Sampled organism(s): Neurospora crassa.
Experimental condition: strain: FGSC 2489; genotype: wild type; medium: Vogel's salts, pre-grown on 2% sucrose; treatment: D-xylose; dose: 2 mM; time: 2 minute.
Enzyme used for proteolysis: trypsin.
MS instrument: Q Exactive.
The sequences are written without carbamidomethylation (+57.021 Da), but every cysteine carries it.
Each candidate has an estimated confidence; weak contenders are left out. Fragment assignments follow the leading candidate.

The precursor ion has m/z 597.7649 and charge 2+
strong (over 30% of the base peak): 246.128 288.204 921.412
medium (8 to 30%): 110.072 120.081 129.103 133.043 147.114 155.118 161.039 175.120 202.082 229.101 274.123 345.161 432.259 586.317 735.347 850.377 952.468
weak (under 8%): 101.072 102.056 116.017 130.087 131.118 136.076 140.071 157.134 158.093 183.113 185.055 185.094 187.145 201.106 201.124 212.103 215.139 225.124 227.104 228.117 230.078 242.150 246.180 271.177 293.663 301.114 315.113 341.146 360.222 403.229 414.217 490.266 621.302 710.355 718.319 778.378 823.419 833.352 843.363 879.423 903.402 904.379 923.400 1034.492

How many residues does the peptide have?
Residue count: 10.

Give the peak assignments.
mz,ion
246.128,a2+
288.204,y2+
921.412,y8+
735.347,y6+
850.377,y7+
175.120,y1+
274.123,b2+
133.043,a1+
345.161,b3+
202.082,int DN-CO
490.266,y4+
621.302,y5+
271.177,y2-NH3+
158.093,y1-NH3+
230.078,int DN
904.379,y8-NH3+
1034.492,y9+
301.114,int ADN
718.319,y6-NH3+
403.229,y3+
903.402,y8-H2O+
833.352,y7-NH3+

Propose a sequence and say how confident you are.
CLADNMSDLR (firm, 99%)

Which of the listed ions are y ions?
y1, y2, y3, y4, y5, y6, y7, y8 and y9.

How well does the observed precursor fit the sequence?
Calculated m/z: 597.7657; error: -1.4 ppm.